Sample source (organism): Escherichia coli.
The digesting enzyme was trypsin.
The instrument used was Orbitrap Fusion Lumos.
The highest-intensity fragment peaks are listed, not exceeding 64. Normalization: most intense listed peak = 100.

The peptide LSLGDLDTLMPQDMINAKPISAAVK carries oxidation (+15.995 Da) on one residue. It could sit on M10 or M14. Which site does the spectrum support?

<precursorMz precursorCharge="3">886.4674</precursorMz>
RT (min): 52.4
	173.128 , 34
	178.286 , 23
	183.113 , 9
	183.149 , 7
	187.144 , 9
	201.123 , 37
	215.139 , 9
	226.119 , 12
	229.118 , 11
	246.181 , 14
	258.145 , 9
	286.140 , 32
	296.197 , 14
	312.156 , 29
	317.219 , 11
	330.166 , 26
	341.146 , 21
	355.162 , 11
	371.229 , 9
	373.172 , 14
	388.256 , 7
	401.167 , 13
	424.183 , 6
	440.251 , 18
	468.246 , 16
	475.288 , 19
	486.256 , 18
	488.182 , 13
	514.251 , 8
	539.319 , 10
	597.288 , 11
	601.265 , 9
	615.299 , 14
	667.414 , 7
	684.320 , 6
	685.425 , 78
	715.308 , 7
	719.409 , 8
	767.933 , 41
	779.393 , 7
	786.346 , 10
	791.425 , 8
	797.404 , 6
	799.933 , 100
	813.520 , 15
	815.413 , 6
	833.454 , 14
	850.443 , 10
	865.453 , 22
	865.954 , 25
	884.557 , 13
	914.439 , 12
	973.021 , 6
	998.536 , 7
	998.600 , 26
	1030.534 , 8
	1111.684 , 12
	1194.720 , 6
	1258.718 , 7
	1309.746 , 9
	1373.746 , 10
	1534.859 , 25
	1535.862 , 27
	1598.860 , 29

M14, not M10, is consistent with y15(2+) at 799.933, y13 at 1373.746 and y15 at 1598.860. It is on M14, making the peptide LSLGDLDTLMPQDM[Oxidation]INAKPISAAVK.

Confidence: 99%
Annotation: y2 (246.181); y3 (317.219); y4 (388.256); y5 (475.288); y7 (685.425); y8 (813.520); y9 (884.557); y10 (998.600); y11 (1111.684); y12 (1258.718); y13 (1373.746); y15 (1598.860); y15(2+) (799.933); y16(2+) (865.453); b2 (201.123); b4 (371.229); b5 (486.256); b8 (815.413); y7-H2O (667.414); y12-CH4SO (1194.720); y13-CH4SO (1309.746); y15-CH4SO (1534.859); y15-CH4SO(2+) (767.933); y15-NH3(2+) (791.425); y16-CH4SO(2+) (833.454); b2-H2O (183.113); b3-H2O (296.197); b5-H2O (468.246); b8-H2O (797.404); a2 (173.128); int TL-CO (187.144); int TL (215.139); int PQ (226.119); int DL (229.118); int SLG (258.145); int LGD (286.140); int LDT-H2O (312.156); int LDT (330.166); int PQD (341.146); int SLGD (373.172); int GDLD (401.167); int PISAA (440.251); int PQDM[Oxidation] (488.182); int PISAAV (539.319); int PQDM[Oxidation]I (601.265); int PQDM[Oxidation]IN (715.308); y16(2+) M+1 (865.954); y15-CH4SO M+1 (1535.862)